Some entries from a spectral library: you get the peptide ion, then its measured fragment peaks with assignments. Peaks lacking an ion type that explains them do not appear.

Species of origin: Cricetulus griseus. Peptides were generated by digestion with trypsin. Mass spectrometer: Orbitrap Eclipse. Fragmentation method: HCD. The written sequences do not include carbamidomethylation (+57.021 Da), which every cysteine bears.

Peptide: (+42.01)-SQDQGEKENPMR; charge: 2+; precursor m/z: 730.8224
[175.118,39] y1;
[240.097,52] b2-H2O;
[244.092,28] int(QD);
[258.109,6] b2;
[355.122,13] b3-H2O;
[372.150,11] int(QDQ);
[373.133,30] b3;
[386.184,6] y3-NH3;
[403.211,51] y3;
[480.731,11] y8++;
[501.191,8] b4;
[517.255,46] y4;
[535.756,26] y9-H2O++;
[536.248,61] y9-NH3++;
[544.760,57] y9++;
[558.214,19] b5;
[602.273,33] y10++;
[646.296,51] y5;
[657.295,14] y11-H2O++;
[657.789,29] y11-NH3++;
[666.301,30] y11++;
[721.819,52] parent-H2O++;
[722.314,73] parent-NH3++;
[774.389,50] y6;
[903.432,21] y7;
[944.394,17] b8;
[960.453,100] y8;
[1058.436,18] b9;
[1071.486,13] y9-NH3;
[1088.507,30] y9;
[1203.537,40] y10
Probability: 0.99